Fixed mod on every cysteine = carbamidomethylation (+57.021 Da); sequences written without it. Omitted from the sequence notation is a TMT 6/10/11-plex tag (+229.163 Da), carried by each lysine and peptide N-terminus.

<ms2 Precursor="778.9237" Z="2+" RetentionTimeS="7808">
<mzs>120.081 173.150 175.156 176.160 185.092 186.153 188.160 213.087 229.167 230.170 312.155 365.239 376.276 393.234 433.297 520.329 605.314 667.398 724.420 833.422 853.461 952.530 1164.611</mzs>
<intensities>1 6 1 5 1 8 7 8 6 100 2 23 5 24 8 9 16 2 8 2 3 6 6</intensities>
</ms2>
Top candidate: YPDVEGFSGK
Est. probability: 0.99
PTMs: only the fixed ones | Formula: C66[13C]8H111N13[15N]2O21 | Monoisotopic mass: 1555.8288 Da | Error: +2.6 ppm | Explained intensity: 87%
Peak assignments: 376.276 y1, 433.297 y2, 520.329 y3, 667.398 y4, 724.420 y5, 853.461 y6, 952.530 y7, 1164.611 y9, 393.234 b1, 605.314 b3, 833.422 b5, 365.239 a1, 185.092 internal PD-CO, 213.087 internal PD, 312.155 internal PDV, 120.081 F immonium, 230.170 intact tag

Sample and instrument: The biological material was derived from Emiliania huxleyi. Digestion was done with trypsin. Fragmentation: HCD; instrument: Q Exactive HF.